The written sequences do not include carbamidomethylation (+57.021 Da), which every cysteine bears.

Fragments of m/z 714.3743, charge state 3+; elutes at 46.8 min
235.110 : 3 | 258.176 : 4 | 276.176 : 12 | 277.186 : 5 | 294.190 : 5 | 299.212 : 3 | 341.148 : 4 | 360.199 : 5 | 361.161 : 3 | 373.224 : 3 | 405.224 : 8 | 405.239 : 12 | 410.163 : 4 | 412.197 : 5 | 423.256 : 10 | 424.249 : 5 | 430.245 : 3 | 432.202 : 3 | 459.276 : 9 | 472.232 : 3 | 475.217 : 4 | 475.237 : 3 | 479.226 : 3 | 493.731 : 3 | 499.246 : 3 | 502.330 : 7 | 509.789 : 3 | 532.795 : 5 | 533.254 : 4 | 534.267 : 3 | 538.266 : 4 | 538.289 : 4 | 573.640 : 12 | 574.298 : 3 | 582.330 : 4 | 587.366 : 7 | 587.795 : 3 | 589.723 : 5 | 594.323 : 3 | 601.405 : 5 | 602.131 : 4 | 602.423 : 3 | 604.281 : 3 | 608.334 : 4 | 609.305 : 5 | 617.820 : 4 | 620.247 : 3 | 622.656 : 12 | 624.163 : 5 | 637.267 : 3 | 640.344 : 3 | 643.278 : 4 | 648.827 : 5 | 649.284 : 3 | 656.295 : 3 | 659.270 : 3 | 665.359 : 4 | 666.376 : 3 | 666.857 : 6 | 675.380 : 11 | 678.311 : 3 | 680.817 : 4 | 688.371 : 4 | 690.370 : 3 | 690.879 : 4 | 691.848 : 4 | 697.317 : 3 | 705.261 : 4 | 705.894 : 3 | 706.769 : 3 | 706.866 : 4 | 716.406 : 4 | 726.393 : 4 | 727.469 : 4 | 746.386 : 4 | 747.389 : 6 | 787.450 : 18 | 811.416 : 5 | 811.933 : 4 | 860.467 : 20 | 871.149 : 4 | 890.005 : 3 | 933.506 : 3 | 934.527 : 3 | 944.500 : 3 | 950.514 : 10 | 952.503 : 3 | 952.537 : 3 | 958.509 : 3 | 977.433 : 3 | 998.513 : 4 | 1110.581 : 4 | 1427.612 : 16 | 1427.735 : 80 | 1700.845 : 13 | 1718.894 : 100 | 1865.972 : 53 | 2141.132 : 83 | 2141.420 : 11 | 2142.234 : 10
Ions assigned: y3+ 360.199, y4+ 459.276, y5+ 587.366, y5++ 294.190, y6+ 716.406, y7+ 787.450, y8+ 950.514, y13++ 747.389, y14++ 811.416, y15+ 1718.894, y16+ 1865.972, y16+++ 622.656, y17+++ 665.359, b2+ 276.176, b8++ 475.237, y8-NH3+ 933.506, y15-H2O+ 1700.845, b3-H2O+ 405.224, b10-NH3++ 587.795, prec+ 2141.132, internal-KVA 299.212, internal-PQD 341.148, internal-KFP 373.224, internal-PQDSVE 656.295
Match: FKFPQDSVELYAEKVANR
Match confidence: firm
Modifications: none | Elemental formula: C98H149N25O29 | Theoretical neutral mass: 2140.0953 Da | Intensity explained: 46% | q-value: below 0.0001 | Stretches of unproven order: D6-V8, E9-L10, A16-R18

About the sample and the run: This one is from Arabidopsis thaliana. Experimental condition: material: seedlings; time: 10 days; extract: anti-GFP immunoprecipitation. Cleaved with trypsin. Run on timsTOF Pro, fragmented with CID.